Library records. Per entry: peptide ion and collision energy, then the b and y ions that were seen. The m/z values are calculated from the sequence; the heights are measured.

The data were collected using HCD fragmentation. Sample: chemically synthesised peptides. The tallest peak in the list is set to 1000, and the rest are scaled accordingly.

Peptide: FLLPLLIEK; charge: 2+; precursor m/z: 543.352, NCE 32
147.113,20 <y1>
261.160,710 <b2>
276.155,40 <y2>
356.734,190 <y6²⁺>
374.244,40 <b3>
389.239,110 <y3>
413.276,50 <y7²⁺>
502.324,120 <y4>
615.408,70 <y5>
712.460,1000 <y6>
825.544,520 <y7>
938.628,60 <y8>

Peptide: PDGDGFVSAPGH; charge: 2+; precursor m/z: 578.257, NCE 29
156.077,360 <y1>
213.087,160 <b2>
270.108,70 <b3>
310.151,1000 <y3>
381.188,120 <y4>
385.135,270 <b4>
442.157,40 <b5>
468.220,210 <y5>
567.289,200 <y6>
589.225,120 <b6>
688.294,50 <b7>
771.378,160 <y8>
846.363,70 <b9>
943.427,170 <y10>
1058.454,140 <y11>

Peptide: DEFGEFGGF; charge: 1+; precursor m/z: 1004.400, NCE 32
166.086,270 <y1>
223.108,440 <y2>
245.077,1000 <b2>
280.129,260 <y3>
392.145,330 <b3>
427.198,230 <y4>
449.167,420 <b4>
578.209,180 <b5>
760.330,40 <y7>

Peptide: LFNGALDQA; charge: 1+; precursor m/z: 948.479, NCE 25
218.114,210 <y2>
261.160,90 <b2>
333.140,170 <y3>
375.203,160 <b3>
432.224,140 <b4>
446.225,340 <y4>
503.261,830 <b5>
517.262,150 <y5>
574.283,280 <y6>
616.345,560 <b6>
688.326,570 <y7>
731.372,1000 <b7>
835.394,80 <y8>
859.431,660 <b8>

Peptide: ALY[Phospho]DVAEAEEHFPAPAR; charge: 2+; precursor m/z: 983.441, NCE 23
175.119,80 <y1>
343.209,450 <y3>
511.299,1000 <y5>
543.185,390 <b4>
642.253,340 <b5>
658.367,310 <y6>
712.352,120 <y13²⁺>
713.291,140 <b6>
795.426,140 <y7>
842.333,270 <b7>
891.380,270 <y15²⁺>
924.469,150 <y8>
1042.413,90 <b9>
1053.511,360 <y9>
1124.548,440 <y10>
1253.591,400 <y11>
1308.514,410 <b11>
1324.628,420 <y12>
1455.583,500 <b12>
1623.673,110 <b14>

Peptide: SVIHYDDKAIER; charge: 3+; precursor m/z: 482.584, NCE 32
175.119,290 <y1>
187.108,250 <b2>
304.162,170 <y2>
308.692,80 <y5²⁺>
366.206,200 <y6²⁺>
417.246,480 <y3>
423.719,50 <y7²⁺>
437.251,100 <b4>
488.283,880 <y4>
505.251,240 <y8²⁺>
573.781,1000 <y9²⁺>
600.314,50 <b5>
616.378,190 <y5>
630.323,300 <y10²⁺>
679.857,30 <y11²⁺>
715.341,110 <b6>
731.405,130 <y6>
830.368,70 <b7>
846.432,280 <y7>
958.463,10 <b8>
1009.495,470 <y8>
1146.554,10 <y9>

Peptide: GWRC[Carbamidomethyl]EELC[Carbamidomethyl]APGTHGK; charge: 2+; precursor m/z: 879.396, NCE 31
147.113,80 <y1>
204.134,230 <y2>
244.108,70 <b2>
341.193,540 <y3>
400.209,90 <b3>
442.241,80 <y4>
499.262,80 <y5>
546.224,70 <b8²⁺>
596.315,1000 <y6>
667.352,180 <y7>
689.282,70 <b5>
757.846,80 <y13²⁺>
777.832,250 <b13²⁺>
806.343,380 <b14²⁺>
818.325,220 <b6>
827.383,170 <y8>
850.885,130 <y14²⁺>
931.409,110 <b7>
940.467,100 <y9>
1091.440,200 <b8>
1162.477,910 <b9>
1316.551,120 <b11>
1358.583,80 <y12>
1417.599,430 <b12>

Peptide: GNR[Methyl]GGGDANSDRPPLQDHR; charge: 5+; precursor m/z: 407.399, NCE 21
156.593,70 <y2²⁺>
171.598,120 <b3²⁺>
172.072,60 <b2>
175.119,50 <y1>
200.109,50 <b4²⁺>
214.106,40 <y3²⁺>
228.619,60 <b5²⁺>
257.130,10 <b6²⁺>
278.135,20 <y4²⁺>
312.178,500 <y2>
314.644,130 <b7²⁺>
340.190,50 <y8³⁺>
342.188,130 <b3>
350.162,110 <b8²⁺>
378.532,50 <y9³⁺>
383.204,20 <y6²⁺>
391.178,200 <b12³⁺>
399.210,140 <b4>
407.543,580 <y10³⁺>
423.529,160 <b13³⁺>
427.205,240 <y3>
431.730,70 <y7²⁺>
445.557,450 <y11³⁺>
456.231,250 <b5>
469.236,340 <y12³⁺>
507.578,80 <y13³⁺>
509.781,130 <y8²⁺>
513.253,160 <b6>
526.585,100 <y14³⁺>
545.593,20 <y15³⁺>
555.263,290 <y4>
564.600,20 <y16³⁺>
567.294,370 <y9²⁺>
586.264,120 <b12²⁺>
610.810,1000 <y10²⁺>
628.280,230 <b7>
659.320,240 <y18³⁺>
667.832,610 <y11²⁺>
699.317,60 <b8>
703.350,140 <y12²⁺>
760.864,20 <y13²⁺>
765.400,20 <y6>
862.453,10 <y7>

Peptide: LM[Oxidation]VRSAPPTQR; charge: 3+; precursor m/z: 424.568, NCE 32
175.119,150 <y1>
251.143,70 <y4²⁺>
258.652,40 <b4²⁺>
261.127,30 <b2>
299.669,250 <y5²⁺>
302.168,30 <b5²⁺>
303.178,50 <y2>
337.686,70 <b6²⁺>
404.225,170 <y3>
456.754,30 <y8²⁺>
485.263,20 <b9²⁺>
501.278,1000 <y4>
506.288,370 <y9²⁺>
516.296,20 <b4>
579.806,260 <y10²⁺>
598.331,260 <y5>
603.328,80 <b5>
669.368,20 <y6>
674.365,480 <b6>
756.400,40 <y7>

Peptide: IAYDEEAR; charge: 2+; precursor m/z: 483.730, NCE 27
175.119,30 <y1>
185.128,370 <b2>
246.156,60 <y2>
348.192,10 <b3>
375.199,50 <y3>
391.669,130 <y6²⁺>
463.219,20 <b4>
504.241,180 <y4>
619.268,330 <y5>
782.332,1000 <y6>
853.369,530 <y7>